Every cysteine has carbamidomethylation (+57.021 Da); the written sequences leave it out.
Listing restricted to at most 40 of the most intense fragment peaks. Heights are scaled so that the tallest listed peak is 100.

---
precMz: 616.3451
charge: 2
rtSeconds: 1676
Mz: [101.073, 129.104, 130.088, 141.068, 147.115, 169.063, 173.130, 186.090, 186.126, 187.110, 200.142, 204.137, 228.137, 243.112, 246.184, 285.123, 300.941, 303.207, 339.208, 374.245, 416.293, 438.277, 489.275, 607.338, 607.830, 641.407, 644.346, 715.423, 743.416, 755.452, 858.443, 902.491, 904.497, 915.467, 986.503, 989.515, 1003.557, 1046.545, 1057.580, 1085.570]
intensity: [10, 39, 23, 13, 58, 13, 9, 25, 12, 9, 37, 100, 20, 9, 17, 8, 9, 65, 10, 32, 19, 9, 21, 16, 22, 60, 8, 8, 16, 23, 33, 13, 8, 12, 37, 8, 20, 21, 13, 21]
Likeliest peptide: RLEASSVN(+0.98)GAVK [0.99]
Formula: C51H90N16O19
Mass error: +15.3 ppm
Explained intensity: 44%
Cleavages seen: 6 of 11
Species: Carnobacterium maltaromaticum
Observed mass: 1230.676 Da
Order not fixed by the main ion series: R1-S6
Peak assignments: y1-H2O at 129.104, y1-NH3 at 130.088, y1 at 147.115, int GAV at 228.137, y2 at 246.184, y4 at 374.245, y5 at 489.275, parent-H2O++ at 607.338, parent-NH3++ at 607.830, b6 at 644.346, a7 at 715.423, b7 at 743.416, b8 at 858.443, b9 at 915.467, b10 at 986.503, a11 at 1057.580, b11 at 1085.570

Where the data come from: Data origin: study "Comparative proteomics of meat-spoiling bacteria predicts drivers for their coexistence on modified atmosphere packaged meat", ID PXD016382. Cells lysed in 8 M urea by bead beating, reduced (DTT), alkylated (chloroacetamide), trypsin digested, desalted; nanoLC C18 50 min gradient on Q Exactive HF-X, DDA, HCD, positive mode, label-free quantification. Experimental condition: material: bacterial cells; medium: meat simulation medium; time: exponential growth phase. The proteins underwent trypsin digestion. Instrument: Q Exactive HF-X, HCD.